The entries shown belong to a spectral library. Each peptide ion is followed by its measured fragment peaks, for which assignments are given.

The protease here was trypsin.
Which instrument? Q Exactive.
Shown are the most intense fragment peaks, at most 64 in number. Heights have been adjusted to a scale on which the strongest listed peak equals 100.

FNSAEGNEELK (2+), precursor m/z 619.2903
BEGIN PEAKS
102.055:2 [imm E]
103.668:1
110.072:2
120.081:100 [imm F]
127.706:1
129.065:1
129.102:18 [y1-H2O]
130.087:9 [y1-NH3]
131.082:1 [internal SA-CO]
131.364:1
136.076:6
141.067:2 [internal SA-H2O]
145.218:1
147.113:14 [y1]
157.060:1
159.077:3 [internal SA]
172.075:2
175.087:3
175.119:2
202.083:3 [internal NS]
205.102:3
217.098:23
229.292:1
234.124:2 [a2]
235.145:4
238.083:2
241.083:2 [internal EE-H2O]
244.094:2 [internal NE]
244.166:18
259.092:2 [internal EE]
260.198:8 [y2]
262.119:15 [b2]
263.140:6
283.105:4
304.131:2
331.138:3 [b3-H2O]
333.191:2
349.152:2 [b3]
357.251:2
371.229:5 [y3-H2O]
375.167:7
389.241:2 [y3]
412.147:2
430.158:3 [internal EGNE]
489.178:12
494.302:3
500.273:2 [y4-H2O]
689.349:16 [y6]
721.247:2
742.465:2
818.391:8 [y7]
819.379:3
976.457:6 [y9]
1099.969:3
END PEAKS
Confidence: secure, 99%